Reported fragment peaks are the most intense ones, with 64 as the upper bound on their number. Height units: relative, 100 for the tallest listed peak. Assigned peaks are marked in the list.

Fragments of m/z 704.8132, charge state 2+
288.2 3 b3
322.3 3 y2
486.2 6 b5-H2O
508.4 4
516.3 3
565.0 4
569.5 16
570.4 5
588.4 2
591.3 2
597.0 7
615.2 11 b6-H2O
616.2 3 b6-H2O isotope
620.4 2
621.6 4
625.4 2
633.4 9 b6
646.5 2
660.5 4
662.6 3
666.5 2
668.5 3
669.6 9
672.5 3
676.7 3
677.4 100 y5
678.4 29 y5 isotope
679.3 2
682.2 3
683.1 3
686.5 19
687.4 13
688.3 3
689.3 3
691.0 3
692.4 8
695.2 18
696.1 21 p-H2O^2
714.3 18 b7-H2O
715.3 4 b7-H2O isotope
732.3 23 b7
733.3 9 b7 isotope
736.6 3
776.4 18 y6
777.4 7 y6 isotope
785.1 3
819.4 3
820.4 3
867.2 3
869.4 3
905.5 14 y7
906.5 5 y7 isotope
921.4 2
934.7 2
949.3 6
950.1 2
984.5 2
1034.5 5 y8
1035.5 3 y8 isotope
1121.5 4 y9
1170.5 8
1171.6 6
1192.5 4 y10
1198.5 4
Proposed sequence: SEASEEVPEEFR 0.99
Modified residues: none
Molecular formula: C59H89N15O25
Matched intensity: 59%
Bonds covered: 7 of 11
Measured neutral mass: 1407.612 Da

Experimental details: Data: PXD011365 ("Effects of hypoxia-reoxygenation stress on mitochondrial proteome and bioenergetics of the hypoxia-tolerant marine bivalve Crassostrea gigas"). Biological source: Magallana gigas. Recorded for this sample: material: gill mitochondria; extract: phosphoprotein-enriched mitochondrial proteins. Proteolysis was carried out with trypsin. The fragment scans are low resolution (about ±0.5 m/z).